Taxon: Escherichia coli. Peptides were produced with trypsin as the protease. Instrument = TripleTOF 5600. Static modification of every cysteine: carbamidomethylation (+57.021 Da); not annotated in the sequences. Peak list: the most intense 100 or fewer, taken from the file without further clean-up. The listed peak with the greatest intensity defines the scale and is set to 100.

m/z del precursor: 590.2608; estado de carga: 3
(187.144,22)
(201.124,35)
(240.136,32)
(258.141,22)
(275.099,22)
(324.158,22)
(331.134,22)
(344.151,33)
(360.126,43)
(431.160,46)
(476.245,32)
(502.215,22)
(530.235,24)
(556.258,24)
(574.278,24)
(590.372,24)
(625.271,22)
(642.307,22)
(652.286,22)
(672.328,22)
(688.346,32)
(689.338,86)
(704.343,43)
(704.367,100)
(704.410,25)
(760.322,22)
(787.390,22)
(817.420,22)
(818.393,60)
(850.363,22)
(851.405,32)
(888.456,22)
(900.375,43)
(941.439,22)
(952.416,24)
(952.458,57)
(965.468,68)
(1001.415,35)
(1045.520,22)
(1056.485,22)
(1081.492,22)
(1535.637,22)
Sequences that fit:
#1 ASVEDWETM(ox)IDTNNK (secure, 99%)
Mods: oxidation on M9
Intensity explained: 32%
Bonds covered: 7 of 14
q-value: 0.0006
From protein: NADP-dependent 3-hydroxy acid dehydrogenase YdfG (ydfG, P39831)
Position in protein: 94-108
Organism: Escherichia coli
Neutral mass: 1767.761 Da
Residues the ladder does not order: A1-V3, E4-D5, I10-D11, T12-K15
Assigned peaks: b3-18 = 240.14 | b3 = 258.14 | internal EDW = 431.16 | y4 = 476.25 | b5 = 502.22 | y10-18^2 = 625.27 | y6 = 704.37 | y7 = 851.41 | b8-18 = 900.38 | y8 = 952.46 | y9 = 1081.49